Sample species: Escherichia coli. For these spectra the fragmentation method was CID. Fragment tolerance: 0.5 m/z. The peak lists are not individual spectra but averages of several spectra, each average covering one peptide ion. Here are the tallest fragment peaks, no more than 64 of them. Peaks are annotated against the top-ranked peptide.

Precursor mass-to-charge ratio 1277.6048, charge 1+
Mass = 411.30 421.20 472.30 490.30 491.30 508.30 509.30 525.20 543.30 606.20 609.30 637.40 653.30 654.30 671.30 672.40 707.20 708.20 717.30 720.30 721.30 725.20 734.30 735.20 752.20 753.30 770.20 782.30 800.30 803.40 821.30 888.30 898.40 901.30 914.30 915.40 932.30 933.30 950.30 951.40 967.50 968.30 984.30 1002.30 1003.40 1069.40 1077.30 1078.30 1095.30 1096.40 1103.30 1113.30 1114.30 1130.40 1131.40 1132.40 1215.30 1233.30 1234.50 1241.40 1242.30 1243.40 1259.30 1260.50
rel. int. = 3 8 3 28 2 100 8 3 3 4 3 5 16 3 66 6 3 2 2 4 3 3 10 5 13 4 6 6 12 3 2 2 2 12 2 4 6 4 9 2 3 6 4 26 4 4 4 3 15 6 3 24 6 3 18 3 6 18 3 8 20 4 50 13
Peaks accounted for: 508.30 y4, 671.30 y5 +Y, 800.30 y6 +E, 901.30 y7 +T, 1002.30 y8 +T, 1131.40 b9, 653.30 y5-H2O, 752.20 b6-H2O, 950.30 b8-H2O, 1113.30 b9-H2O, 1259.30 prec-H2O, 509.30 y4 iso1, 654.30 y5-H2O iso1, 672.40 y5 iso1, 753.30 b6-H2O iso1, 951.40 b8-H2O iso1, 1003.40 y8 iso1, 1114.30 b9-H2O iso1, 1132.40 b9 iso1
Potential peptides: {"FQTTEYPTYK": 0.99}
Modified residues: none
Intensity explained: 60%
Cleavages seen: 6 of 9
Protein: Outer membrane protein X (ompX, P0A917)
Protein positions: 113-122